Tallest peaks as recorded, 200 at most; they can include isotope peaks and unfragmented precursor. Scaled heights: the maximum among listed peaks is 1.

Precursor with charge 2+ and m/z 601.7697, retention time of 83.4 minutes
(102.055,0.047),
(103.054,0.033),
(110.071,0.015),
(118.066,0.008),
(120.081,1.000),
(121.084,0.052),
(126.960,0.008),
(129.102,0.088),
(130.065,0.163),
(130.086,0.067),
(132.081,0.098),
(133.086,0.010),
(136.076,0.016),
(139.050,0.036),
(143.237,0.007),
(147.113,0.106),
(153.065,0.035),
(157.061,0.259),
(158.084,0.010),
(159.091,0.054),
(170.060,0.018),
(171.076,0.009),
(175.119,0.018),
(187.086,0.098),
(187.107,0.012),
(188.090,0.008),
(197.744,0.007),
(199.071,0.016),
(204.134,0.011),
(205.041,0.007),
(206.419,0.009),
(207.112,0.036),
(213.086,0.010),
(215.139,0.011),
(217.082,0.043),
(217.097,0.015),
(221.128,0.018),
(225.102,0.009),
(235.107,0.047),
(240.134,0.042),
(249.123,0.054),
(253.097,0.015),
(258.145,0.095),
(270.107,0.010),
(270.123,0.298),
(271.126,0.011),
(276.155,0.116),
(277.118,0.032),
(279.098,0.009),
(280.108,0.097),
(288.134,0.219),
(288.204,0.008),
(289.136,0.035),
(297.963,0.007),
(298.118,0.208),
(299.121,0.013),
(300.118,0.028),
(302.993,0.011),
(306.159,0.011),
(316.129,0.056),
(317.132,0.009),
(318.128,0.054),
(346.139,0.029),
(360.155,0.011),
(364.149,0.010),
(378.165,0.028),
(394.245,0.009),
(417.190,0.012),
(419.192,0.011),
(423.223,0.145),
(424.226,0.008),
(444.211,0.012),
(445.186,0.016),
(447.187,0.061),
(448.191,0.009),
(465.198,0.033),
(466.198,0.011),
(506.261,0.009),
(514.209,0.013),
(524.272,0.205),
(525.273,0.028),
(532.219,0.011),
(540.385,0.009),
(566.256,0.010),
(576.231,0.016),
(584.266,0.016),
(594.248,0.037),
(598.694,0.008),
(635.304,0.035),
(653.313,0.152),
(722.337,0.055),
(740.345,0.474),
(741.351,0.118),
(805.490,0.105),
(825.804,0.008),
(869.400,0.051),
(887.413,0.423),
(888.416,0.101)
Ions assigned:
* 120.081 = immonium F
* 740.345 = y(6)
* 887.413 = y(7)
* 288.134 = a(2)
* 298.118 = b(2)-H2O
* 524.272 = y(4)
* 653.313 = y(5)
* 423.223 = y(3)
* 741.351 = y(6) isotope
* 276.155 = y(2)
* 147.113 = y(1)
* 888.416 = y(7) isotope
* 258.145 = y(2)-H2O
* 129.102 = y(1)-H2O
* 130.086 = y(1)-NH3
* 316.129 = b(2)
* 722.337 = y(6)-H2O
* 318.128 = SET internal
* 249.123 = TF internal
* 159.091 = immonium W
* 121.084 = immonium F isotope
* 869.400 = y(7)-H2O
* 102.055 = a(1)
* 235.107 = FS internal
* 217.082 = SE internal
* 207.112 = FS-CO internal
* 289.136 = a(2) isotope
* 635.304 = y(5)-H2O
* 465.198 = FSET internal
* 277.118 = FQ[+0.9840] internal
* 346.139 = FSE-H2O internal
* 378.165 = ETF internal
* 525.273 = y(4) isotope
* 300.118 = SET-H2O internal
* 221.128 = TF-CO internal
* 199.071 = SE-H2O internal
* 445.186 = b(3)-H2O
* 217.097 = FS-H2O internal
* 299.121 = b(2)-H2O isotope
* 444.211 = y(7)^2
* 532.219 = b(4)-H2O
* 466.198 = FSET internal isotope
* 360.155 = ETF-H2O internal
* 364.149 = FSE internal
* 506.261 = y(4)-H2O
* 317.132 = b(2) isotope
* 424.226 = y(3) isotope
Possible identities:
* EWFSETFQ[+0.9840]K (0.99)
Modified residues: deamidation on Q8 | Chemical formula: C57H75N11O18 | Error: -3.6 ppm | Bonds covered: 7 of 8 | Protein match: Apolipoprotein C-I (APOC1, P02654) | Location: 66-74 | Organism: Homo sapiens | Precursor neutral mass: 1201.525 Da | Order not shown by the fragments: E1-W2

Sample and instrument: The sample was obtained from Homo sapiens. Recorded for this sample: extract: depleted plasma, basic reversed-phase peptide fraction; fraction: 7. Protein cleavage by trypsin. Peptide fragmentation: HCD.